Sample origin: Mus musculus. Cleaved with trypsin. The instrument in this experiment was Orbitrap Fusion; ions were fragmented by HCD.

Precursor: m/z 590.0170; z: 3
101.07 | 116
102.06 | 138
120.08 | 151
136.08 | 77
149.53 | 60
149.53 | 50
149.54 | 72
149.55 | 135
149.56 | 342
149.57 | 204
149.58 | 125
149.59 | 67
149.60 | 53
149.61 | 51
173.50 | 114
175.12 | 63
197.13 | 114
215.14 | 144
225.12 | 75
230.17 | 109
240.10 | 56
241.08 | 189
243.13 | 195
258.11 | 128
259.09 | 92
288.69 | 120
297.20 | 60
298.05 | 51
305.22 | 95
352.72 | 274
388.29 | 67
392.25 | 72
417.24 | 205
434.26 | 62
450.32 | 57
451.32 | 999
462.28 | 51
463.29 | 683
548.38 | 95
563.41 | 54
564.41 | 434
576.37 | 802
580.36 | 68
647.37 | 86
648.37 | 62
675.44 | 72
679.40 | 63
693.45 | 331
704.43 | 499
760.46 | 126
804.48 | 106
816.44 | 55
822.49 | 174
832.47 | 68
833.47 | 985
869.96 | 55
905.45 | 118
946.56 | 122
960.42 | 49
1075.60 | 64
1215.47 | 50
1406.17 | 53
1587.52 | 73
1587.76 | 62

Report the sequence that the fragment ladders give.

Charge 3+ and m/z 590.0170 put the neutral mass of the precursor at 1767.029 Da.

Take water plus a proton (19.018) as the start and read the y series from the C-terminus:
y1 451.32: +432.30 = K(+304.21)
y2 564.41: +113.09 = L/I
y3 693.45: +129.04 = E
y4 822.49: +129.04 = E
Mass difference, last y ion to MH+: 945.55 = a gap, left open

b series, N-terminal residue first, counted from a proton (1.007):
b1 392.25: +391.24 = S with the terminal +304.21
b2 463.29: +71.04 = A
b3 576.37: +113.08 = L/I
b4 704.43: +128.06 = Q
b5 833.47: +129.04 = E
b6 946.56: +113.09 = L/I
b7 1075.60: +129.04 = E
Spacing between the final b ion and MH+ minus water: 674.43 = a gap, left open

Sequence matched: (tmtpro)-SALQELEELK(tmtpro) (theoretical mass 1767.028 Da). The steps do not tell L from I, so the letters chosen there are not shown by the ladders.

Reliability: confident, 99%
Fragment assignments: 451.32 = y1, 833.47 = b5, 576.37 = b3, 463.29 = b2, 704.43 = b4, 564.41 = y2, 693.45 = y3, 243.13 = internal EL, 241.08 = internal EE-H2O, 822.49 = y4, 215.14 = internal EL-CO, 102.06 = imm. E, 258.11 = internal QE, 946.56 = b6, 101.07 = imm. Q, 804.48 = y4-H2O, 548.38 = a3, 305.22 = whole tag, 259.09 = internal EE, 225.12 = internal EL-H2O, 392.25 = b1, 675.44 = y3-H2O, 1075.60 = b7, 240.10 = internal QE-H2O, 816.44 = b5-NH3